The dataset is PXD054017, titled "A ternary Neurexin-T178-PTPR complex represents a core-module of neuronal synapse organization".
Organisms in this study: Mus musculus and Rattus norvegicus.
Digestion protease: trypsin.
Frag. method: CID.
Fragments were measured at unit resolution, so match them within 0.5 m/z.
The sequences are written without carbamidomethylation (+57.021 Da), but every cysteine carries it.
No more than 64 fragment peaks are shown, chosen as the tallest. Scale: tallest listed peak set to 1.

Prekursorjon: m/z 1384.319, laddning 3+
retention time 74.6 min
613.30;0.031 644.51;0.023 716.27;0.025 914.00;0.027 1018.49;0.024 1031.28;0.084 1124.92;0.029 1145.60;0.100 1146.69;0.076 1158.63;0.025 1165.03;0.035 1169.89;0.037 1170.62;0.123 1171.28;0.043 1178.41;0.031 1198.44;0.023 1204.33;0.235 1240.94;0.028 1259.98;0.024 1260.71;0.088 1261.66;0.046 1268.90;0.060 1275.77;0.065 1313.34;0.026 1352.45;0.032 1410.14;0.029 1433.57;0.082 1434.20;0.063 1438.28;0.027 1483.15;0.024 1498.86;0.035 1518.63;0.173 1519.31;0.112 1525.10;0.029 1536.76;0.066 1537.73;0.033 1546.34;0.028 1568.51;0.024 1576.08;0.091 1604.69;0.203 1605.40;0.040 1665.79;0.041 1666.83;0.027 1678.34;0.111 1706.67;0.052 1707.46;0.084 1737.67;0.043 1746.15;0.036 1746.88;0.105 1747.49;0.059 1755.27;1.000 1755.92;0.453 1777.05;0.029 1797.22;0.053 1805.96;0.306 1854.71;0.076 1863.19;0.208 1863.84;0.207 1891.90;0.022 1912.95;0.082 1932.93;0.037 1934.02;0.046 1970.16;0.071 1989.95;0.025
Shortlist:
  LTIVDTPGFGDAVNNTECWKPVAEYIDQQFEQYFR: confident
PTMs: only the fixed ones
Molecular formula: C188H272N46O59S
Theoretical neutral mass: 4149.9418 Da
Matched intensity: 51%
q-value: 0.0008
Protein: Septin-4 (Septin4, P28661)
Residues: 204-238
Organism: Mus musculus
Stretches of unproven order: L1-V4, D5-T6, P7-F9, D11-V13, N14-E17, C18-W19, V22-A23, Y25-I26, Q28-E31, Q32-R35
Labelled peaks:
613.30;0.031 [y4] 644.51;0.023 [n/a] 716.27;0.025 [n/a] 914.00;0.027 [n/a] 1018.49;0.024 [n/a] 1031.28;0.084 [y16++] 1124.92;0.029 [n/a] 1145.60;0.100 [y8] 1146.69;0.076 [y8 13C] 1158.63;0.025 [b21++] 1165.03;0.035 [n/a] 1169.89;0.037 [n/a] 1170.62;0.123 [y29+++ or b12-NH3] 1171.28;0.043 [n/a] 1178.41;0.031 [n/a] 1198.44;0.023 [n/a] 1204.33;0.235 [y18++] 1240.94;0.028 [n/a] 1259.98;0.024 [n/a] 1260.71;0.088 [y9] 1261.66;0.046 [y9 13C] 1268.90;0.060 [n/a] 1275.77;0.065 [n/a] 1313.34;0.026 [n/a] 1352.45;0.032 [n/a] 1410.14;0.029 [n/a] 1433.57;0.082 [y22++] 1434.20;0.063 [n/a] 1438.28;0.027 [n/a] 1483.15;0.024 [n/a] 1498.86;0.035 [n/a] 1518.63;0.173 [y24++ or y11-H2O] 1519.31;0.112 [n/a] 1525.10;0.029 [n/a] 1536.76;0.066 [y11] 1537.73;0.033 [y11 13C] 1546.34;0.028 [n/a] 1568.51;0.024 [n/a] 1576.08;0.091 [y25++] 1604.69;0.203 [y26++] 1605.40;0.040 [n/a] 1665.79;0.041 [y12] 1666.83;0.027 [y12 13C] 1678.34;0.111 [n/a] 1706.67;0.052 [n/a] 1707.46;0.084 [n/a] 1737.67;0.043 [n/a] 1746.15;0.036 [n/a] 1746.88;0.105 [n/a] 1747.49;0.059 [n/a] 1755.27;1.000 [y29++] 1755.92;0.453 [n/a] 1777.05;0.029 [n/a] 1797.22;0.053 [n/a] 1805.96;0.306 [n/a] 1854.71;0.076 [n/a] 1863.19;0.208 [y31++] 1863.84;0.207 [n/a] 1891.90;0.022 [n/a] 1912.95;0.082 [n/a] 1932.93;0.037 [y15] 1934.02;0.046 [y15 13C] 1970.16;0.071 [n/a] 1989.95;0.025 [n/a]